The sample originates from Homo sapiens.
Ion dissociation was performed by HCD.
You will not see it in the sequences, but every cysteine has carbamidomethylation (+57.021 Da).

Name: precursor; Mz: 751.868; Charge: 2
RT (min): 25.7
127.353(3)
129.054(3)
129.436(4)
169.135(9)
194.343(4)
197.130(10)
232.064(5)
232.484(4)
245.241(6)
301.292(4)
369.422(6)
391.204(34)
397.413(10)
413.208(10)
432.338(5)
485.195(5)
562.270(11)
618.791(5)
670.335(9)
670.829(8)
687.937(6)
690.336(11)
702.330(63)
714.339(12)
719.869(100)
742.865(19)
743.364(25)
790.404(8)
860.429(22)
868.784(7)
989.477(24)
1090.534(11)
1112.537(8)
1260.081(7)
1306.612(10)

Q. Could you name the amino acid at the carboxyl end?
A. Residue: lysine (K).

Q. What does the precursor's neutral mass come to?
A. Evaluating 2 × (m/z − 1.00728) gives 1501.721 Da.

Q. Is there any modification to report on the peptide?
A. Affirmative: oxidation on M13.

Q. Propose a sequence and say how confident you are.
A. VPSETEAVQGNPM[Oxidation]K (prob. 99%)

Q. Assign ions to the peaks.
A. 391.204 is y(3), 562.270 is y(5), 690.336 is y(6), 860.429 is y(8), 989.477 is y(9), 1090.534 is y(10), 1306.612 is y(12), 702.330 is y(13)(2+), 197.130 is b(2), 413.208 is b(4), 714.339 is b(7), 1112.537 is b(11), 670.335 is y(13)-CH4SO(2+), 169.135 is a(2), 719.869 is prec-CH4SO(2+), 742.865 is prec-H2O(2+), 743.364 is prec-NH3(2+)

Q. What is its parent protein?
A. Sodium channel regulatory subunit beta-3 (SCN3B, Q9NY72), residues 29 to 42.